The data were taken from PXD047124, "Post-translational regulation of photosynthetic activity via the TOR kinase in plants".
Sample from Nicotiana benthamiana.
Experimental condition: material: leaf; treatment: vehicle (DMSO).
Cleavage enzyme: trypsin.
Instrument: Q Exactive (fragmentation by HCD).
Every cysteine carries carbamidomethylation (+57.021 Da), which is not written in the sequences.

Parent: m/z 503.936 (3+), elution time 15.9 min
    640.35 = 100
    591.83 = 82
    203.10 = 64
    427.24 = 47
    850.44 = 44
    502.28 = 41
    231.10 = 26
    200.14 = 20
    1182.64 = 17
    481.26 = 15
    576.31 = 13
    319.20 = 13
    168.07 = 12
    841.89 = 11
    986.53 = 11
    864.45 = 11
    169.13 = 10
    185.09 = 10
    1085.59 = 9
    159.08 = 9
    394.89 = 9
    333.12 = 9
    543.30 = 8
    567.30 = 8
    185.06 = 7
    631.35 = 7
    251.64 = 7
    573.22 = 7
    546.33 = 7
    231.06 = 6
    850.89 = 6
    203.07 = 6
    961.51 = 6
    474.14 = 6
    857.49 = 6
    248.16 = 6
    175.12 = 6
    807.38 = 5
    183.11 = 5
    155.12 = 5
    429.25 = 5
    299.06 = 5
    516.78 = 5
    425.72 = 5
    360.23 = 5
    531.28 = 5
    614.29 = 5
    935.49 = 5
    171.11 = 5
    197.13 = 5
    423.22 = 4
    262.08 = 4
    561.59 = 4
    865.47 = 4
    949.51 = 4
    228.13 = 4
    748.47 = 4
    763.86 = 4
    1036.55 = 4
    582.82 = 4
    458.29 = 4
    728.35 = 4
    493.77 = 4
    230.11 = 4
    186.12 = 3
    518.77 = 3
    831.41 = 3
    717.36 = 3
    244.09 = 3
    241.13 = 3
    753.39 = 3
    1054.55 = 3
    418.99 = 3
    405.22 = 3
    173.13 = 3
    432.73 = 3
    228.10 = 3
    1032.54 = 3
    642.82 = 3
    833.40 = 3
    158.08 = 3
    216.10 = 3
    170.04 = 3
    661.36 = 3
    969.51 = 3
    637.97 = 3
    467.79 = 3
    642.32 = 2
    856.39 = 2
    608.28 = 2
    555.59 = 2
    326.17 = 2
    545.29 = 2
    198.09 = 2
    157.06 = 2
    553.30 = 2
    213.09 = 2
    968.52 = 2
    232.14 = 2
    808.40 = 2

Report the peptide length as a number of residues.
Its length is 14 residues.

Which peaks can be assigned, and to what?
| m/z | ion |
|---|---|
| 248.16 | y2 |
| 319.20 | y3 |
| 531.28 | y5 |
| 429.25 | y8²⁺ |
| 986.53 | y9 |
| 493.77 | y9²⁺ |
| 1085.59 | y10 |
| 543.30 | y10²⁺ |
| 1182.64 | y11 |
| 591.83 | y11²⁺ |
| 394.89 | y11³⁺ |
| 640.35 | y12²⁺ |
| 427.24 | y12³⁺ |
| 231.10 | b2 |
| 968.52 | y9-H2O |
| 969.51 | y9-NH3 |
| 582.82 | y11-H2O²⁺ |
| 631.35 | y12-H2O²⁺ |
| 213.09 | b2-H2O |
| 961.51 | b9-H2O |
| 481.26 | b9-H2O²⁺ |
| 203.10 | a2 |
| 169.13 | PV-CO internal |
| 197.13 | PV internal |
| 326.17 | PVE internal |
| 423.22 | EPPV internal |

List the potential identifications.
TEPPVEGRLPDATK (confidence 0.99)